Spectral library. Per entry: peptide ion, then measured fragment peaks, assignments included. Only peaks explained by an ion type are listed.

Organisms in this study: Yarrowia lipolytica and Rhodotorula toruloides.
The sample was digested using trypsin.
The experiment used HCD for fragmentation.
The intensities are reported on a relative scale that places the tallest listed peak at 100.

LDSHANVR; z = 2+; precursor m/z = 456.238
110.070	21	imm. H
175.118	23	y1
201.123	9	a2
225.098	9	SH internal
229.118	10	b2
296.134	5	SHA internal
298.666	49	y5(2+)
333.175	9	y6-H2O(2+)
342.182	100	y6(2+)
388.229	12	y3
390.691	7	y7-H2O(2+)
399.695	57	y7(2+)
447.233	28	p-H2O(2+)
459.266	53	y4
596.326	11	y5
683.358	38	y6
798.385	25	y7
Probability: 99%

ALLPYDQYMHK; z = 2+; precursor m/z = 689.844
110.071	7	imm. H
136.075	8	imm. Y
147.112	5	y1
157.132	28	a2
185.127	44	b2
284.169	5	y2
532.241	7	y8-H2O(2+)
541.242	100	y8(2+)
597.784	20	y9(2+)
821.359	16	y6
984.422	16	y7
1081.476	91	y8
1194.567	6	y9
Probability: 99%

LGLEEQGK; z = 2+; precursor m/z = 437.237
129.101	6	y1-H2O
130.085	3	y1-NH3
143.117	12	a2
147.112	7	y1
171.112	15	b2
204.133	7	y2
215.138	3	LE-CO internal
243.133	4	LE internal
284.196	4	b3
300.154	2	GLE internal
314.183	2	y3-H2O
315.166	5	y3-NH3
332.192	7	y3
352.184	9	y6(2+)
371.690	2	y7-H2O(2+)
372.178	2	y7-NH3(2+)
413.238	2	b4
429.198	2	GLEE internal
443.224	6	y4-H2O
461.235	17	y4
572.272	7	y5-H2O
590.278	37	y5
703.362	27	y6
742.367	3	y7-H2O
743.363	4	y7-NH3
760.383	100	y7
Probability: 99%